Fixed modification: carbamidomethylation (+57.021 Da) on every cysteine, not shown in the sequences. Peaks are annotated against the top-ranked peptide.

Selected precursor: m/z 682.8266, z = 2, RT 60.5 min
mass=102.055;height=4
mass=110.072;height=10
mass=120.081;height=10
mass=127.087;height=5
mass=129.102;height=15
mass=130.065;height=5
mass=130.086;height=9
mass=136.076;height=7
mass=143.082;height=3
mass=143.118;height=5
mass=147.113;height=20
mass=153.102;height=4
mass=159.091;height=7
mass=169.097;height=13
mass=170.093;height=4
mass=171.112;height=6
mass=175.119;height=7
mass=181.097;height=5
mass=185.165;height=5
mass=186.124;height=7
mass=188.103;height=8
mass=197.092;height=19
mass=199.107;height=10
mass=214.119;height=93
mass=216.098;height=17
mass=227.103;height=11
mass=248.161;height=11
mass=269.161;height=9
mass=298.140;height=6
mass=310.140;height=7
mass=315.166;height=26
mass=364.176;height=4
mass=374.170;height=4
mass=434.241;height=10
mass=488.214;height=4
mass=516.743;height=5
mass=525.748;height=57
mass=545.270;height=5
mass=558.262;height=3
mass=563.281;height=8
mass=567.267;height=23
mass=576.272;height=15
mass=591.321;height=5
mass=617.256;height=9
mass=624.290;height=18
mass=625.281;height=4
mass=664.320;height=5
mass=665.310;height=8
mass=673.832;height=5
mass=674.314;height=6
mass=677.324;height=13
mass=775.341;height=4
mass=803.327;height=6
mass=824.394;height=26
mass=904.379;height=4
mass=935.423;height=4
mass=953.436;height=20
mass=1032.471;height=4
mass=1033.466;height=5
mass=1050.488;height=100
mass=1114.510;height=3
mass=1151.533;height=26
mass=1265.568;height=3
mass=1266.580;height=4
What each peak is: 147.113 = y(1)+, 248.161 = y(2)+, 434.241 = y(3)+, 563.281 = y(4)+, 677.324 = y(5)+, 824.394 = y(6)+, 953.436 = y(7)+, 1050.488 = y(8)+, 525.748 = y(8)++, 1151.533 = y(9)+, 576.272 = y(9)++, 1265.568 = y(10)+, 214.119 = b(2)+, 315.166 = b(3)+, 129.102 = y(1)-H2O+, 130.086 = y(1)-NH3+, 545.270 = y(4)-H2O+, 935.423 = y(7)-H2O+, 1032.471 = y(8)-H2O+, 1033.466 = y(8)-NH3+, 516.743 = y(8)-H2O++, 567.267 = y(9)-H2O++, 624.290 = y(10)-H2O++, 197.092 = b(2)-NH3+, 298.140 = b(3)-NH3+, 186.124 = a(2)+, 674.314 = p-NH3++, 171.112 = int. TP-CO, 181.097 = int. TP-H2O, 188.103 = int. NT-CO, 199.107 = int. TP, 216.098 = int. NT, 227.103 = int. PE, 374.170 = int. PEF, 488.214 = int. PEFN, 617.256 = int. PEFNE, 102.055 = immonium E, 120.081 = immonium F, 159.091 = immonium W, 1266.580 = y(10)+ 13C
Ranked matches:
  VNTPEFNEWTK (prob. 99%)
Modified residues: none | Theoretical neutral mass: 1363.6408 Da | Precursor mass error: -1.6 ppm | Matched intensity: 83% | Bond coverage: 10 of 10 | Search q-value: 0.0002 | From protein: Crotonyl-CoA carboxylase/reductase (ccrA, A0ABX6EJE4) | Position in protein: 262-272 | Measured neutral mass: 1363.639 Da | Order not shown by the fragments: none

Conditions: Biological source: Methylocystis hydrogenophila. The sample: strain: SC2; material: cells. Digestion: trypsin. The spectra were recorded on Q Exactive.